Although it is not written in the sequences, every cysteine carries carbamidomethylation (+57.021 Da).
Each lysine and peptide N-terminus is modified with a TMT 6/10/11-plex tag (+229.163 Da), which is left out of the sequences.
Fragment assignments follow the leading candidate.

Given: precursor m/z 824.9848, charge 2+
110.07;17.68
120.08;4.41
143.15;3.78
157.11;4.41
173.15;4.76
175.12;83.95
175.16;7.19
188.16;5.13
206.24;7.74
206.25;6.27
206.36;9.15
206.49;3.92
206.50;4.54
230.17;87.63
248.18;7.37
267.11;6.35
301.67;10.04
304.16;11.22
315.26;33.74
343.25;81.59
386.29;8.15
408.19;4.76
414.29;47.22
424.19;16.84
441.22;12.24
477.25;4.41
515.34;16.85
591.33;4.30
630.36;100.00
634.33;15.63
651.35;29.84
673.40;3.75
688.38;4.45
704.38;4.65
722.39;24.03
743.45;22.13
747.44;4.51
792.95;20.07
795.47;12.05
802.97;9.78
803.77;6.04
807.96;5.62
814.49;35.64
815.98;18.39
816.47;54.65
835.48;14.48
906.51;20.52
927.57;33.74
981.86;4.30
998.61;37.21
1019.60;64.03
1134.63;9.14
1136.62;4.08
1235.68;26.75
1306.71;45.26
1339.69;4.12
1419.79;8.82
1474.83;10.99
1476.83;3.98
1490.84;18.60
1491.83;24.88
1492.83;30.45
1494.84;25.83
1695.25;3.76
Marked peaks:
- y1, 175.12
- y2, 304.16
- y3, 441.22
- y5, 651.35
- y6, 722.39
- y7, 835.48
- y8, 906.51
- y9, 1019.60
- y10, 1134.63
- y11, 1235.68
- y12, 1306.71
- b1, 343.25
- b2, 414.29
- b3, 515.34
- b4, 630.36
- b5, 743.45
- b6, 814.49
- b7, 927.57
- b8, 998.61
- b11++, 673.40
- b12, 1474.83
- y1-H2O, 157.11
- y3-NH3, 424.19
- y5-NH3, 634.33
- y6-H2O, 704.38
- a1, 315.26
- a2, 386.29
- precursor-H2O++, 815.98
- precursor-NH3++, 816.47
- internal HE, 267.11
- internal PIHE, 477.25
- immonium H, 110.07
- whole tag, 230.17
Suggested sequence: LATDLALAPIHER (99%)
PTMs: only the fixed ones
Formula: C71[13C]4H126N19[15N]O21
Explained intensity: 79%
Bond coverage: 11 of 12
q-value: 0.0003
Termini: one end was not made by the enzyme

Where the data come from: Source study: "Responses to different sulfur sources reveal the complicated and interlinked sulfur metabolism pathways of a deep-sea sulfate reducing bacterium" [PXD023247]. The specimen is from Oceanidesulfovibrio marinus. Cells lysed by sonication in 8 M urea; reduced, alkylated, trypsin digested; TMT labelled, pooled; high-pH reverse-phase fractionation; nanoLC-MS/MS on Q Exactive Plus, NSI positive mode, data-dependent acquisition. Conditions of this sample: run type: fraction series; strain: CS1; material: cells. The digesting enzyme was trypsin. Data were collected with HCD fragmentation on Q Exactive Plus.